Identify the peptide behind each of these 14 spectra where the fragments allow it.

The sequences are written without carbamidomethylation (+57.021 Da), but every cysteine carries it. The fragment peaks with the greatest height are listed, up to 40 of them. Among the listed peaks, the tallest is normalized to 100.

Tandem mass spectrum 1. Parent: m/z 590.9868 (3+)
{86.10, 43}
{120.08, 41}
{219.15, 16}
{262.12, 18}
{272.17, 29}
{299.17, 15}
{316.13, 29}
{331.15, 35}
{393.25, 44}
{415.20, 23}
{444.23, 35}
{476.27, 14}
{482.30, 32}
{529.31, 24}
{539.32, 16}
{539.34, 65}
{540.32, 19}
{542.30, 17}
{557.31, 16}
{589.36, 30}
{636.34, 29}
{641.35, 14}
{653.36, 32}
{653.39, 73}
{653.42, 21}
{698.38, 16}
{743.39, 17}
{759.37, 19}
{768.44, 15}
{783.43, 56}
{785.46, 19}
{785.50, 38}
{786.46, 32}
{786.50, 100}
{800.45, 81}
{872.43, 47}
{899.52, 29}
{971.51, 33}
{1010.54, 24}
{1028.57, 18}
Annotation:
272.17	y2
482.30	y4
539.32	y5
653.39	y6
800.45	y7
899.52	y8
1028.57	y9
331.15	b3
444.23	b4
557.31	b5
743.39	b6
872.43	b7
971.51	b8
636.34	y6-NH3
1010.54	y9-H2O
542.30	int. LIWE
86.10	imm(L/I)
120.08	imm(F)
Likeliest peptide: LGCLIWEVFNGPLPR
Posterior probability: 99%
Alternative assignments: none
Calculated monoisotopic mass: 1769.9287 Da
Precursor error: +5.6 ppm
Source protein: N-terminal kinase-like protein (SCYL1, Q96KG9)

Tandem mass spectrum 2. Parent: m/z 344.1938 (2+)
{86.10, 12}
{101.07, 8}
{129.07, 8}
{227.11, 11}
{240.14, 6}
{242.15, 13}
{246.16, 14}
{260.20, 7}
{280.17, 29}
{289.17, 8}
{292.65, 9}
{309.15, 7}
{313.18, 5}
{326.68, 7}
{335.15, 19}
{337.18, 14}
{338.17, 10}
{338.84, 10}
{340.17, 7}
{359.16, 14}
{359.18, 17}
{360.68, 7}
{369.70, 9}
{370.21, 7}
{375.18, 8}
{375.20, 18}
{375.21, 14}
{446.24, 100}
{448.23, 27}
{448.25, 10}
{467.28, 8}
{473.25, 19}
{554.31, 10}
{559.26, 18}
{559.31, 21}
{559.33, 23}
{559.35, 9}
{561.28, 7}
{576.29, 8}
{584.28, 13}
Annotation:
246.16	y2
375.20	y3
446.24	y4
559.33	y5
280.17	y5^2+
129.07	b2
242.15	b3
313.18	b4
101.07	a2
86.10	imm(L/I)
Likeliest peptide: GALAEAR
Posterior probability: 70%
Alternative assignments: none

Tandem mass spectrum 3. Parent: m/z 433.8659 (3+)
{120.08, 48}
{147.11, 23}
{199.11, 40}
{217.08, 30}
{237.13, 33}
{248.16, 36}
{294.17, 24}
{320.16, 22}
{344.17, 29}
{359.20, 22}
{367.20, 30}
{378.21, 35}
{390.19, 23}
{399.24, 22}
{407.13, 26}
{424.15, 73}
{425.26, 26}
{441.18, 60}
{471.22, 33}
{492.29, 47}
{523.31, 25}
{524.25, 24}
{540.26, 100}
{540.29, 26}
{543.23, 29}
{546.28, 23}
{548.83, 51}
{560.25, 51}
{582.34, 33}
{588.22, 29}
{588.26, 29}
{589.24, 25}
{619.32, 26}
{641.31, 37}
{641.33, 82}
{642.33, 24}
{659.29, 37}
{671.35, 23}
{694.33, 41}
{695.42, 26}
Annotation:
147.11	y1
248.16	y2
540.26	y4
641.31	y5
441.18	b5
659.29	b7
694.33	y6-H2O
424.15	b5-NH3
320.16	int. FAT
120.08	imm(F)
Likeliest peptide: NPDGGFATYETK
Posterior probability: 90%
Alternative assignments: none
Calculated monoisotopic mass: 1298.5779 Da
Precursor error: -1.6 ppm
Source protein: Lanosterol synthase (LSS, P48449)

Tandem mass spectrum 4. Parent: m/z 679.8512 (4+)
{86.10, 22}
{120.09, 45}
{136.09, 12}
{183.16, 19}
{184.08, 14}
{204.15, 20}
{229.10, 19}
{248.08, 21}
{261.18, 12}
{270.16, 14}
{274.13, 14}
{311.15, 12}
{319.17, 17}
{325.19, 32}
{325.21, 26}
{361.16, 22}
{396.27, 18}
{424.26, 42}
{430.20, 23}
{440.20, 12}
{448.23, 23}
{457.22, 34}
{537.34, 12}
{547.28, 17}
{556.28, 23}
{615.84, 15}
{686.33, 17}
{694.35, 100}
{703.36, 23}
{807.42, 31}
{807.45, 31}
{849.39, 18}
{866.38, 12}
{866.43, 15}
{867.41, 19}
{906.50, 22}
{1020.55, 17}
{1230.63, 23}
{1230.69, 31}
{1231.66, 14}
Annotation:
547.28	y5
694.35	y6
807.42	y7
906.50	y8
1020.55	y9
1230.69	y11
615.84	y11^2+
457.22	b4
556.28	b5
703.36	b6
866.43	b7
430.20	y4-H2O
686.33	b6-NH3
849.39	b7-NH3
325.19	int. PLN
361.16	int. SCL
424.26	int. PLNV
Likeliest peptide: NNIDVFYFSCLIPLNVLFVEDGK
Posterior probability: 90%
Alternative assignments: none
Calculated monoisotopic mass: 2715.3618 Da
Precursor error: +5.1 ppm
Source protein: AP-2 complex subunit beta (AP2B1, P63010)

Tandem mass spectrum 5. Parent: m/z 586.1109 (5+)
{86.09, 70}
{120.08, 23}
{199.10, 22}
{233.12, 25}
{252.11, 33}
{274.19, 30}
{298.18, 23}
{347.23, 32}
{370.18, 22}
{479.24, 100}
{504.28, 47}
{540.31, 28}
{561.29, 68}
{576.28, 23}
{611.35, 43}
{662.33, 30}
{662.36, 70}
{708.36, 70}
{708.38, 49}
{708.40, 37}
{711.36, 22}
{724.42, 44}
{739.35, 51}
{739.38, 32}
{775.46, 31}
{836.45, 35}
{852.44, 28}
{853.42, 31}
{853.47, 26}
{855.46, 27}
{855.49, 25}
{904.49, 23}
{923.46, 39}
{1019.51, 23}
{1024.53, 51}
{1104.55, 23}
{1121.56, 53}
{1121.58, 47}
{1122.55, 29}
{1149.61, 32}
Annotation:
274.19	y2
504.28	y4
708.36	y6
923.46	y8
1121.56	y10
561.29	y10^2+
252.11	b2
479.24	b4
739.35	b6
370.18	b6^2+
852.44	b7
1149.61	b10
1104.55	y10-NH3
1019.51	b9-NH3
711.36	a6
298.18	int. IPS
86.09	imm(L/I)
120.08	imm(F)
Likeliest peptide: NHVQPYIPSILEALMVPTSQGFTEVR
Posterior probability: 90%
Alternative assignments: none
Calculated monoisotopic mass: 2925.5059 Da
Precursor error: +4.2 ppm
Source protein: Protein Niban 2 (NIBAN2, Q96TA1)

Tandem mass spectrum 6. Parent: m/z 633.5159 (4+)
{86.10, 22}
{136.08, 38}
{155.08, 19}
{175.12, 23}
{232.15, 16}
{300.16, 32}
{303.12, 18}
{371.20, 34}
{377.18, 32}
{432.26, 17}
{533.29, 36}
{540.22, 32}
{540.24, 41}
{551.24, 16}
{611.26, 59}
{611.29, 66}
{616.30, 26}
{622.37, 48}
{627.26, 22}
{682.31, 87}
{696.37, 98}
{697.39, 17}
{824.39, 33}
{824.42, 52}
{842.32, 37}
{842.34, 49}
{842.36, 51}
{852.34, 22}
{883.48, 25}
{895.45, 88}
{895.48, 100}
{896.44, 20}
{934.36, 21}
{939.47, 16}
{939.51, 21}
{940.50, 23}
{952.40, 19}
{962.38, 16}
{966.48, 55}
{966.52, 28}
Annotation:
175.12	y1
377.18	y3
540.24	y4
611.29	y5
682.31	y6
842.34	y7
627.26	b12^2+
155.08	b2-H2O
551.24	int. PVCGH
136.08	imm(Y)
Likeliest peptide: ATEPVCGHNGETYSSVCAAYSDR
Posterior probability: 90%
Alternative assignments: none
Calculated monoisotopic mass: 2530.0489 Da
Precursor error: -5.7 ppm
Source protein: Reversion-inducing cysteine-rich protein with Kazal motifs (RECK, O95980)

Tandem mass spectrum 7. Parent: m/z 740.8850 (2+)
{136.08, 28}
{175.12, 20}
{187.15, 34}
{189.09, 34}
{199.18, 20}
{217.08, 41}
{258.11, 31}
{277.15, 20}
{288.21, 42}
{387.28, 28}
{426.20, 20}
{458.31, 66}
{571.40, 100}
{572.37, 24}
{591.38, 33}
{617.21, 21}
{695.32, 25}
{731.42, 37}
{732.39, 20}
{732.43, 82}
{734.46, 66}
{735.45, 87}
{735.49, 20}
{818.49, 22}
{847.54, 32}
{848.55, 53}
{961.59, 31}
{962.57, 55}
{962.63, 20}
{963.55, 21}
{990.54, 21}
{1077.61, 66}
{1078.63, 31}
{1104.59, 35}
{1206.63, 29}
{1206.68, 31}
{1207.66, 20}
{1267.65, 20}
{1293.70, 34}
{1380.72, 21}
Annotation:
175.12	y1
458.31	y4
571.40	y5
734.46	y6
847.54	y7
961.59	y8
189.09	b2
258.11	b3-H2O
617.21	b6-NH3
136.08	imm(Y)
Likeliest peptide: TSSEDNLYLAVLR
Posterior probability: 99%
Alternative assignments: none
Calculated monoisotopic mass: 1479.7569 Da
Precursor error: -1.0 ppm
Source protein: Isoform 4 of Plectin (PLEC, Q15149-4)

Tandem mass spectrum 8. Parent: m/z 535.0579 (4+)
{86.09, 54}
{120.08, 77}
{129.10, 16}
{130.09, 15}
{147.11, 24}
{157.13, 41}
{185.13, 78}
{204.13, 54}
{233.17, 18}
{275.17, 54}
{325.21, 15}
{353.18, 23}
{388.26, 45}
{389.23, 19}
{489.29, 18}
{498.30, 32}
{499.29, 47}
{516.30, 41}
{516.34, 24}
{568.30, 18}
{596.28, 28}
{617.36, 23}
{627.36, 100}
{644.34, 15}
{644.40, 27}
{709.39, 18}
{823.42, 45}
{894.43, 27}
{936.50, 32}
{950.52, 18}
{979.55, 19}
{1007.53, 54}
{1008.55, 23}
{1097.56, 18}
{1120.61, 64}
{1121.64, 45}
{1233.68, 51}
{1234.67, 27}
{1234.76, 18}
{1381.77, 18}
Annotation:
147.11	y1
204.13	y2
275.17	y3
388.26	y4
499.29	y13^3+
185.13	b2
894.43	b8
1007.53	b9
1120.61	b10
1233.68	b11
Likeliest peptide: ALVQTEDHLLLFLQQLAGK
Posterior probability: 99%
Alternative assignments: none
Calculated monoisotopic mass: 2136.1943 Da
Precursor error: +3.8 ppm
Source protein: ER membrane protein complex subunit 1 (EMC1, Q8N766)

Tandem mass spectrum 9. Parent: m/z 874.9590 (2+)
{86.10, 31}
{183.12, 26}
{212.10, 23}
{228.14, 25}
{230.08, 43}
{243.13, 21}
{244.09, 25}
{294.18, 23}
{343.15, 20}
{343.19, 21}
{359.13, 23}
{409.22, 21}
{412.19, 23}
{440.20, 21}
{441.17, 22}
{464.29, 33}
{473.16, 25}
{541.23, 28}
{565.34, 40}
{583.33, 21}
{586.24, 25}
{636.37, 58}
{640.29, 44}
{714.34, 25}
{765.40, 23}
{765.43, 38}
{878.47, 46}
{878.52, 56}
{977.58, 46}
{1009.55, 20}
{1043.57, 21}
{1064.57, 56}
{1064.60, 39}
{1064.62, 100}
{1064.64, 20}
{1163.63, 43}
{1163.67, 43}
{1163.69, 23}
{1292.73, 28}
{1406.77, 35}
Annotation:
294.18	y2
464.29	y4
565.34	y5
636.37	y6
765.43	y7
878.52	y8
977.58	y9
1064.60	y10
1163.67	y11
1292.73	y12
1406.77	y13
228.14	b2
343.15	b3
586.24	b5
473.16	int. NDNE
86.10	imm(L/I)
Likeliest peptide: LNDNEVSVLEATGIFK
Posterior probability: 99%
Alternative assignments: none
Calculated monoisotopic mass: 1747.8992 Da
Precursor error: +2.4 ppm
Source protein: Slit homolog 3 protein (SLIT3, O75094)

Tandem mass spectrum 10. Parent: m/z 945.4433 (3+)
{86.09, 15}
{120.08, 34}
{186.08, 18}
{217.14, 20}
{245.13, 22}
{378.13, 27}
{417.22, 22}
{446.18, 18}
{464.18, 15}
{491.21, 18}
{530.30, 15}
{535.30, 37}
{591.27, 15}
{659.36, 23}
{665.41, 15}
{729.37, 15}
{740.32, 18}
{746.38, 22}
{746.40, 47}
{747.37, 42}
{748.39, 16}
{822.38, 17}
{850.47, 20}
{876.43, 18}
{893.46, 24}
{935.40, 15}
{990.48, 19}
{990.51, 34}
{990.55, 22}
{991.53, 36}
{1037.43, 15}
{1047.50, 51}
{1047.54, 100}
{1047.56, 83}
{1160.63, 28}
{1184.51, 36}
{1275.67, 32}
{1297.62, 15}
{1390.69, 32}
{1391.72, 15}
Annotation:
417.22	y3
530.30	y4
659.36	y5
746.38	y6
893.46	y7
990.51	y8
1047.54	y9
1160.63	y10
1390.69	y12
1184.51	b11
729.37	y6-NH3
876.43	y7-NH3
990.48	y17-H2O^2+
1037.43	b10-H2O
378.13	int. FDD
86.09	imm(L/I)
120.08	imm(F)
Likeliest peptide: EFFGSGDPFAELFDDLGPFSELQNR
Posterior probability: 90%
Alternative assignments: none
Calculated monoisotopic mass: 2833.2871 Da
Precursor error: +7.4 ppm
Source protein: DnaJ homolog subfamily B member 2 (DNAJB2, P25686)

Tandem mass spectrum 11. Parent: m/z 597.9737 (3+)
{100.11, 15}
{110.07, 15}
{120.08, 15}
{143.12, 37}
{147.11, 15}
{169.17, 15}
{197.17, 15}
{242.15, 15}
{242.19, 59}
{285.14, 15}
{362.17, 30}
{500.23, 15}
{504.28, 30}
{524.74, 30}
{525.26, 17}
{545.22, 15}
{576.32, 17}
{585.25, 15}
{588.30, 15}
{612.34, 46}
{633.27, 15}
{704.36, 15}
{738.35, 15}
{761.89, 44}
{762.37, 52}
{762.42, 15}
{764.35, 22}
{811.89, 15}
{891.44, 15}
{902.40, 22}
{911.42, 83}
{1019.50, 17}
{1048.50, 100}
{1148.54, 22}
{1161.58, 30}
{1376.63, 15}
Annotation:
147.11	y1
891.44	y7
1019.50	y8
1048.50	b9
524.74	b9^2+
1161.58	b10
Likeliest peptide: SLMQKGQQM(ox)LARCPK
Posterior probability: 85%
Alternative assignments: none
Calculated monoisotopic mass: 1790.8954 Da
Precursor error: +2.2 ppm
Source protein: Dystonin (DST, Q03001)

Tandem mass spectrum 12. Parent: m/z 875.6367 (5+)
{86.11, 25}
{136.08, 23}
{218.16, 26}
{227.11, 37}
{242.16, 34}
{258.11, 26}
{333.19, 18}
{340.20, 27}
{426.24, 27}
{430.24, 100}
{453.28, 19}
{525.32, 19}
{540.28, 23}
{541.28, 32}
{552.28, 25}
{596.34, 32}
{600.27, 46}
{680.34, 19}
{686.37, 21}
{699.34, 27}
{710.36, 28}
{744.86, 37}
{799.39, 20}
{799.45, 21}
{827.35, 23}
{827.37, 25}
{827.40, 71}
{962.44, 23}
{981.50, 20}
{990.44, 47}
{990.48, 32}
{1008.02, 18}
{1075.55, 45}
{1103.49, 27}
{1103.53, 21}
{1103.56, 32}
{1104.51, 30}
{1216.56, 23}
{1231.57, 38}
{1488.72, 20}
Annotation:
699.34	b6
827.37	b7
990.44	b8
1103.53	b9
552.28	b9^2+
1231.57	b10
680.34	b11^2+
744.86	b12^2+
540.28	y5-H2O
981.50	y9-NH3
799.39	a7
426.24	int. PSLQ
596.34	int. PSLQVA
Likeliest peptide: RGPECVQYLQQEYLPSLQVAPEIIQEFCQALQQPDAK
Posterior probability: 60%
Alternative assignments: none

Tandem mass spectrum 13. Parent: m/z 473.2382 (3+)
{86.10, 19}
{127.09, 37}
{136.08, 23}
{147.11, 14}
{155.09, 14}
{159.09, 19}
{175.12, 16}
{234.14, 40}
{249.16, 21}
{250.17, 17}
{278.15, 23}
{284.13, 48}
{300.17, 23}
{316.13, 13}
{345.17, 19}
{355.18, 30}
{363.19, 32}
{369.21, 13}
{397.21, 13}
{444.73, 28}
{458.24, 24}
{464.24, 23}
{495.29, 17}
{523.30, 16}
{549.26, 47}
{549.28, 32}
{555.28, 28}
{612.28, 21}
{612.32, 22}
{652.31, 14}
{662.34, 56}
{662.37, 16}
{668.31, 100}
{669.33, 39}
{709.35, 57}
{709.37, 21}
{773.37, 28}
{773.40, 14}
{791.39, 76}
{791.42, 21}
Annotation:
175.12	y1
458.24	y4
555.28	y5
278.15	y5^2+
709.37	y7
355.18	y7^2+
284.13	b3
709.35	b8
369.21	int. PTGL
86.10	imm(L/I)
Likeliest peptide: GEPGPTGLPGPPGER
Posterior probability: 90%
Alternative assignments: none
Calculated monoisotopic mass: 1416.6997 Da
Precursor error: -4.9 ppm
Source protein: Collagen alpha-1(I) chain (COL1A1, P02452)

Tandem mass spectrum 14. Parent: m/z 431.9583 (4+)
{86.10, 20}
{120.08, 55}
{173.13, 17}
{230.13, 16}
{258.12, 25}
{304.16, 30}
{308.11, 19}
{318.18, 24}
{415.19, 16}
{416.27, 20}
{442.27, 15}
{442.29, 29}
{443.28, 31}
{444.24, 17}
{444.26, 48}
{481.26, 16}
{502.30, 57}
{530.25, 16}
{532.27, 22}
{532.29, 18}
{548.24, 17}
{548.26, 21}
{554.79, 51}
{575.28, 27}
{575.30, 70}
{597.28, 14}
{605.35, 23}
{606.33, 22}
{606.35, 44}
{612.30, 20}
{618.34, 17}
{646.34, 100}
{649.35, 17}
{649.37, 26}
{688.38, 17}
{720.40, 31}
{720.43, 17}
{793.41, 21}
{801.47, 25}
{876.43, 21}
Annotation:
304.16	y2
532.27	y4
548.24	b4
597.28	b10^2+
415.19	y3-H2O
258.12	y4-NH3^2+
530.25	y9-NH3^2+
86.10	imm(L/I)
120.08	imm(F)
Likeliest peptide: ERDFTSLENTVEER
Posterior probability: 60%
Alternative assignments: none

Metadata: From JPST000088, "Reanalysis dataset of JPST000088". Sampled organism(s): Homo sapiens. Raw data were re-searched with three search engines and a combined score under target-decoy FDR control. Runs are repeated analyses of the same fibroblast line, with no experimental groups. The proteins were cleaved with trypsin. MS instrument: TripleTOF 5600.